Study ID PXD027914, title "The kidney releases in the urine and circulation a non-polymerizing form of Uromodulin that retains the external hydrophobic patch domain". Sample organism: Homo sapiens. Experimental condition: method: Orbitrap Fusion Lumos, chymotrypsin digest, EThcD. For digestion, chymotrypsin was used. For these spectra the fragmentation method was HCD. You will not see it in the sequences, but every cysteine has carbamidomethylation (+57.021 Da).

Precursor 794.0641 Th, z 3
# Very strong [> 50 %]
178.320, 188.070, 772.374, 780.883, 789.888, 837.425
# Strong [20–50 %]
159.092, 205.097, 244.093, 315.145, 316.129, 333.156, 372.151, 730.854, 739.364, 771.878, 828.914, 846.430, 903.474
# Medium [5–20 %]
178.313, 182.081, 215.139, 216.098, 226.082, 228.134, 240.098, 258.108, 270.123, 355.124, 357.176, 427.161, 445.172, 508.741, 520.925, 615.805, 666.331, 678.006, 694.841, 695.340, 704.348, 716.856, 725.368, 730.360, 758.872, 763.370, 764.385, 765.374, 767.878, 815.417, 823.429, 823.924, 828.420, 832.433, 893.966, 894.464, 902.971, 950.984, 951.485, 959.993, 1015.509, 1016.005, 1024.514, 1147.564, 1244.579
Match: QAKMVSHHN[+0.9840]LTTGATLINEQW (75%); or another sequence or form (25%)
Neutral mass: 2379.170 Da
Fragment annotation: [(159.09, "immonium W"), (205.10, "y1"), (215.14, "internal-LT"), (216.10, "internal-NE-CO"), (226.08, "internal-NE-H2O"), (228.13, "internal-IN"), (240.10, "internal-EQ-H2O"), (244.09, "internal-NE"), (258.11, "internal-EQ"), (315.15, "y2-H2O"), (316.13, "y2-NH3"), (333.16, "y2"), (357.18, "internal-INE"), (372.15, "internal-NEQ"), (445.17, "y3-NH3"), (508.74, "b9-H2O²⁺"), (615.81, "b11-H2O²⁺"), (666.33, "b12-H2O²⁺"), (694.84, "b13-H2O²⁺"), (695.34, "b13-H2O²⁺ iso1"), (730.36, "b14-H2O²⁺"), (730.85, "b14-NH3²⁺"), (739.36, "b14²⁺"), (764.39, "b7-H2O"), (765.37, "b7-NH3"), (780.88, "b15-H2O²⁺"), (789.89, "b15²⁺"), (837.43, "b16-H2O²⁺"), (846.43, "b16²⁺"), (893.97, "b17-H2O²⁺"), (894.46, "b17-NH3²⁺"), (902.97, "b17²⁺"), (903.47, "b17²⁺ iso1"), (950.98, "b18-H2O²⁺"), (951.49, "b18-NH3²⁺"), (959.99, "b18²⁺"), (1015.51, "b19-H2O²⁺"), (1016.01, "b19-NH3²⁺"), (1024.51, "b19²⁺"), (1147.56, "b10")]